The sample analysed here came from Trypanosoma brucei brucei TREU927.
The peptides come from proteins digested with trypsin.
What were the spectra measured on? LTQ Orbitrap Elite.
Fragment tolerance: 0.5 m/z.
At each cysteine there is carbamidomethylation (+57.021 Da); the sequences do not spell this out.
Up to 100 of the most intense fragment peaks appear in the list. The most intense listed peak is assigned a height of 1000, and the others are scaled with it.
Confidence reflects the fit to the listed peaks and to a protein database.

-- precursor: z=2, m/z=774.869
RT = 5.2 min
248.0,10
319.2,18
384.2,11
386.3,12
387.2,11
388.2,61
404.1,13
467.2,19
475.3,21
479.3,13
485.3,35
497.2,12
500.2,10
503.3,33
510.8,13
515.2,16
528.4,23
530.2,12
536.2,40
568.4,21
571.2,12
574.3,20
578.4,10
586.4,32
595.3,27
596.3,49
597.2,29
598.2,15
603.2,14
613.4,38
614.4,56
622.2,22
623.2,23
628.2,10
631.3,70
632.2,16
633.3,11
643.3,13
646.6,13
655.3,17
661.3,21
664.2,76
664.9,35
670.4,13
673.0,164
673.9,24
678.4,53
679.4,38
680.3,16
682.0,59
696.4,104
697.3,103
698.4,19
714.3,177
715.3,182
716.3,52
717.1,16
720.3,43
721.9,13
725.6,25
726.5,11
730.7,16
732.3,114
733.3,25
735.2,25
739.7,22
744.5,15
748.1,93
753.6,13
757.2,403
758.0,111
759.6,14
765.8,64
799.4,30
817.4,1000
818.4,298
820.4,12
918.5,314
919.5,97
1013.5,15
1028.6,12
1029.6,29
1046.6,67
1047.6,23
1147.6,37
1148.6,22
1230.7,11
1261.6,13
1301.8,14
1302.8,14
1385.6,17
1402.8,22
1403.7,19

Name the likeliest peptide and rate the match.
VSTNTQTPPSGCATK 0.99

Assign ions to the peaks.
mz,ion
536.2,y5
623.2,y6
720.3,y7
817.4,y8
918.5,y9
1046.6,y10
1147.6,y11
682.0,y13^2
725.6,y14^2
503.3,b5
631.3,b6
732.3,b7
1402.8,b14
799.4,y8-H2O
673.0,y13-H2O^2
485.3,b5-H2O
613.4,b6-H2O
614.4,b6-NH3
714.3,b7-H2O
715.3,b7-NH3
475.3,a5
632.2,b6 iso1
716.3,b7-NH3 iso1
733.3,b7 iso1
818.4,y8 iso1
919.5,y9 iso1
1047.6,y10 iso1
1148.6,y11 iso1
1403.7,b14 iso1